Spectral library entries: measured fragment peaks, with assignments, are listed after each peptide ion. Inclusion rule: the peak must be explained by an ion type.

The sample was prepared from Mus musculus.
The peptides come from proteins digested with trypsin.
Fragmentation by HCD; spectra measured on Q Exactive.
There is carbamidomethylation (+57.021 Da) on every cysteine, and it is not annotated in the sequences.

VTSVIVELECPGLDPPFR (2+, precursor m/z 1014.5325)
201.123 3 b2
213.159 3 internal VI
270.145 9 b3-H2O
288.154 4 b3
300.194 2 internal SVI
342.203 3 internal IVE
359.230 3 a4
369.213 8 b4-H2O
387.225 5 b4
401.240 6 internal TSVI
472.312 2 a5
482.296 8 b5-H2O
499.268 3 y4-NH3
500.310 5 b5
516.293 100 y4
631.324 2 y5
710.417 3 b7-H2O
898.475 19 y8
970.543 3 b9
1058.508 18 y9
1169.542 2 y10-H2O
1187.555 13 y10
1300.642 11 y11
1411.657 3 y12-H2O
1429.666 9 y12
1528.745 13 y13
1641.836 5 y14
Conf.: 99%